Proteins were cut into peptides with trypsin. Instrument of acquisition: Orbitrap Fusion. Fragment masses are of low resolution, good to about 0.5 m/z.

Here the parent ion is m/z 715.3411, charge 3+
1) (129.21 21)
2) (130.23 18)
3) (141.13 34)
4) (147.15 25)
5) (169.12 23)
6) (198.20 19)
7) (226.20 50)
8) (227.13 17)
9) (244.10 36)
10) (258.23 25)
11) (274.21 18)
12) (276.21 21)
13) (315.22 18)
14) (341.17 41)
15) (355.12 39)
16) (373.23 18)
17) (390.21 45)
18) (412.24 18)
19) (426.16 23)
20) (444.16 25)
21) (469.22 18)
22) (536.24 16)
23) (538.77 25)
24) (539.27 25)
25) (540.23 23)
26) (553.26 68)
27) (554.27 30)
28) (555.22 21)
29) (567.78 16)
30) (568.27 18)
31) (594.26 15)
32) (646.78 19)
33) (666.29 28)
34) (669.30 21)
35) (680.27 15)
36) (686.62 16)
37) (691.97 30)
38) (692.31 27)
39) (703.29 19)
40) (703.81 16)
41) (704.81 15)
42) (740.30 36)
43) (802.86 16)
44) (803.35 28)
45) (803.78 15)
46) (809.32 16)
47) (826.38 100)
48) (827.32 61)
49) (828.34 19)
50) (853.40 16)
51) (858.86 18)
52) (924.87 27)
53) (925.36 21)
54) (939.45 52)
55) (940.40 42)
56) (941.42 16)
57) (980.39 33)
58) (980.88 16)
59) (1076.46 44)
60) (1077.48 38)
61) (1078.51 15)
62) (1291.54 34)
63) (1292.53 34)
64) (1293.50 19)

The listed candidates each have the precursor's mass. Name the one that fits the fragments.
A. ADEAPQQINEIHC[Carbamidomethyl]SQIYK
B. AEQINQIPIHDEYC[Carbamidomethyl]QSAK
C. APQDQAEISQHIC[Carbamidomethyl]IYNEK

Chosen: C (APQDQAEISQHIC[Carbamidomethyl]IYNEK). Matching the b and y ions to the spectrum gives 7 for A, 1 for B and 20 for C.

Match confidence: 99%
Interpreted peaks: a2 = 141.13 | y1 = 147.15 | b2 = 169.12 | y2 = 276.21 | y3 = 390.21 | b4 = 412.24 | y11+++ = 469.22 | y4-NH3 = 536.24 | y8++ = 538.77 | y4 = 553.26 | y4 iso1 = 554.27 | y10++ = 646.78 | y5 = 666.29 | y17+++ = 691.97 | y11++ = 703.29 | b7 = 740.30 | y13++ = 803.35 | y6-NH3 = 809.32 | y6 = 826.38 | y6 iso1 = 827.32 | b8 = 853.40 | y15++ = 924.87 | y7 = 939.45 | y8 = 1076.46 | y8 iso1 = 1077.48 | y10 = 1291.54 | y10 iso1 = 1292.53